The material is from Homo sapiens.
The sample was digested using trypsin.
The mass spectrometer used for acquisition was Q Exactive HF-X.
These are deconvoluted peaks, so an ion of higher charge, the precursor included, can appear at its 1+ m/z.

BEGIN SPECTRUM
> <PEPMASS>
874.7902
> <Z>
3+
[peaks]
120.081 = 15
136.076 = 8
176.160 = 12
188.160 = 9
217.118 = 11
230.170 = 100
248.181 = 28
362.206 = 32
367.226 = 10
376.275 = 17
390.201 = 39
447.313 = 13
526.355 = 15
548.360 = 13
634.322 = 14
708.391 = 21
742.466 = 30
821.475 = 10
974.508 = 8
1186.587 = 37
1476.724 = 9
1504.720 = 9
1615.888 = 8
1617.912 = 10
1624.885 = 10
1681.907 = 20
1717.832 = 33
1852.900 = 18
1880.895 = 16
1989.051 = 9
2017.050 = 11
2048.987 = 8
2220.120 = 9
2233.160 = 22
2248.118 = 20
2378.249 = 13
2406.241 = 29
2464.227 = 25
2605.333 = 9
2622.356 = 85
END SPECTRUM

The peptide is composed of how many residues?
Residues: 19.

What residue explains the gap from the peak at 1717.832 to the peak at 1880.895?
The spacing of 163.063 matches tyrosine (Y), whose residue mass is 163.063.

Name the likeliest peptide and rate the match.
[TMT6plex]-C[Carbamidomethyl]PFPSRPDNGFVNYPAK[TMT6plex]PT (confident)

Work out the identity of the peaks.
120.081 = imm F; 136.076 = imm Y; 217.118 = y2; 230.170 = whole tag; 362.206 = a1; 390.201 = b1; 526.355 = internal PAK[TMT6plex]; 634.322 = b3; 742.466 = y5; 974.508 = b6; 1186.587 = b8; 1476.724 = a11; 1504.720 = b11; 1717.832 = b13; 1852.900 = a14; 1880.895 = b14; 1989.051 = y16; 2048.987 = b16; 2233.160 = y18; 2378.249 = a17; 2406.241 = b17; 2622.356 = p

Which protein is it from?
Beta-2-glycoprotein 1 (APOH, P02749), residues 205 to 223.

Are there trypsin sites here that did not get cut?
No missed cleavages.

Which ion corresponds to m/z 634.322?
Assignment for m/z 634.322: b3, i.e. the first 3 residues (CPF), charge 1+.

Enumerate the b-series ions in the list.
b1, b3, b6, b8, b11, b13, b14, b16 and b17.